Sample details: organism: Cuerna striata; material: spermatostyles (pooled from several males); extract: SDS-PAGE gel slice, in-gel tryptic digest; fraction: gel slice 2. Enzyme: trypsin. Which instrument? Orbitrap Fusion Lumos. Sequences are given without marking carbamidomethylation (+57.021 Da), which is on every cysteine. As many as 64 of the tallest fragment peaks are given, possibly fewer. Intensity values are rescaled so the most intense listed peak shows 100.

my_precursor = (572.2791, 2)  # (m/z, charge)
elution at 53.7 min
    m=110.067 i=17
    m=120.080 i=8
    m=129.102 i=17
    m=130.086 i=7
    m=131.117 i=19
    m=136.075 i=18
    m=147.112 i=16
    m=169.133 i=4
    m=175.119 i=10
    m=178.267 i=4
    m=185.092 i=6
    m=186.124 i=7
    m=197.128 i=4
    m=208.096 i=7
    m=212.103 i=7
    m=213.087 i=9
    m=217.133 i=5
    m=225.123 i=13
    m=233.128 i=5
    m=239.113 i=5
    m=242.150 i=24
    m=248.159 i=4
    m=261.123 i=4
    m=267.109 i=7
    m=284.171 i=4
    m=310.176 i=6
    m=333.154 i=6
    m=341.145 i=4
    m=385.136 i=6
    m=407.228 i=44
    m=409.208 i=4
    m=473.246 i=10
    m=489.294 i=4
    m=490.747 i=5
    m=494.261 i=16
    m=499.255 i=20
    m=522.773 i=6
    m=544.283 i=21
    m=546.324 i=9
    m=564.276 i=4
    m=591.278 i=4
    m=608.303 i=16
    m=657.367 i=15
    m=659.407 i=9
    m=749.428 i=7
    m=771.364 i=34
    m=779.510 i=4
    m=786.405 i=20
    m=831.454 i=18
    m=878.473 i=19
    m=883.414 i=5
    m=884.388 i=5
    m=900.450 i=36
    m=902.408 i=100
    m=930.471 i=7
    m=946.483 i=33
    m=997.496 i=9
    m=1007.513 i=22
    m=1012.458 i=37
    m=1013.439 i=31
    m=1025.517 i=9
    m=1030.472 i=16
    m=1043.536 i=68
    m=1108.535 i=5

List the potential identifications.
IQMYNSPYK (confidence 99%)

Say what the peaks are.
129.102 [y1-18] | 130.086 [y1-17] | 136.075 [immonium Y] | 147.112 [y1] | 185.092 [internal-SP] | 225.123 [b2-17] | 233.128 [internal-PY-28] | 242.150 [b2] | 261.123 [internal-PY] | 310.176 [y2] | 407.228 [y3] | 494.261 [y4] | 591.278 [y5-17] | 608.303 [y5] | 771.364 [y6] | 884.388 [y7-18] | 902.408 [y7] | 1012.458 [y8-18] | 1013.439 [y8-17] | 1030.472 [y8]
Probably mixed in: VPDGDIGTQLK, charge 2, m/z 571.81; its peaks: 197.128 [b2] | 546.324 [y5] | 659.407 [y6] | 831.454 [y8] | 883.414 [b9] | 946.483 [y9] | 1043.536 [y10]